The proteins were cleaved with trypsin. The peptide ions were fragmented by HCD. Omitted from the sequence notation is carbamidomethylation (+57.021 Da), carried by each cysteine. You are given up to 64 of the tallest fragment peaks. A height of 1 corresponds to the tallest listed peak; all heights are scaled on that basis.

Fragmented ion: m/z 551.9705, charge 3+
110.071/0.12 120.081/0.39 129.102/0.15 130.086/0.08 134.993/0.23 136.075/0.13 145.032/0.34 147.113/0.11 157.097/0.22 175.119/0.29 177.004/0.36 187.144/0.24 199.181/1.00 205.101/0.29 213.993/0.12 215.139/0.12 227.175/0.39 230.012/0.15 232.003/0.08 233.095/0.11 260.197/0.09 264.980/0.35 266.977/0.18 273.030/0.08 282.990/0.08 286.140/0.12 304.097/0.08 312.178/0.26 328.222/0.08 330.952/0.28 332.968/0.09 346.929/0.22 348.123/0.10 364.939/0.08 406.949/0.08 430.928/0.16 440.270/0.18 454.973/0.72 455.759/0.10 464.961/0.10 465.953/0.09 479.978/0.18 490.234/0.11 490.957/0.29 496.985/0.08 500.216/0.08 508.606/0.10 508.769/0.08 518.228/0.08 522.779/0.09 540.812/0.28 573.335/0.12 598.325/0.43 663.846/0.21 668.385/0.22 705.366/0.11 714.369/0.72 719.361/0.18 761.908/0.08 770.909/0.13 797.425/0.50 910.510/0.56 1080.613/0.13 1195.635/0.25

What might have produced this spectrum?
ILTMDGLIEDIKHR (secure, 99%)

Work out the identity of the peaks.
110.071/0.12[immonium H] 120.081/0.39[n/a] 129.102/0.15[n/a] 130.086/0.08[n/a] 134.993/0.23[n/a] 136.075/0.13[n/a] 145.032/0.34[n/a] 147.113/0.11[n/a] 157.097/0.22[n/a] 175.119/0.29[y1] 177.004/0.36[n/a] 187.144/0.24[internal LT-CO] 199.181/1.00[a2] 205.101/0.29[internal TM-CO] 213.993/0.12[n/a] 215.139/0.12[internal LT] 227.175/0.39[b2] 230.012/0.15[n/a] 232.003/0.08[n/a] 233.095/0.11[internal TM] 260.197/0.09[n/a] 264.980/0.35[n/a] 266.977/0.18[n/a] 273.030/0.08[n/a] 282.990/0.08[n/a] 286.140/0.12[internal DGL] 304.097/0.08[internal MDG] 312.178/0.26[y2] 328.222/0.08[b3] 330.952/0.28[n/a] 332.968/0.09[n/a] 346.929/0.22[n/a] 348.123/0.10[internal TMD] 364.939/0.08[n/a] 406.949/0.08[n/a] 430.928/0.16[n/a] 440.270/0.18[y3] 454.973/0.72[n/a] 455.759/0.10[y7 2+] 464.961/0.10[n/a] 465.953/0.09[n/a] 479.978/0.18[n/a] 490.234/0.11[n/a] 490.957/0.29[n/a] 496.985/0.08[n/a] 500.216/0.08[n/a] 508.606/0.10[n/a] 508.769/0.08[n/a] 518.228/0.08[n/a] 522.779/0.09[n/a] 540.812/0.28[y9 2+] 573.335/0.12[n/a] 598.325/0.43[y10 2+] 663.846/0.21[y11 2+] 668.385/0.22[y5] 705.366/0.11[y12-H2O 2+] 714.369/0.72[y12 2+] 719.361/0.18[n/a] 761.908/0.08[y13-H2O 2+] 770.909/0.13[y13 2+] 797.425/0.50[y6] 910.510/0.56[y7] 1080.613/0.13[y9] 1195.635/0.25[y10]

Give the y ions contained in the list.
y1, y2, y3, y5, y6, y7, y9, y10, y11, y12 and y13.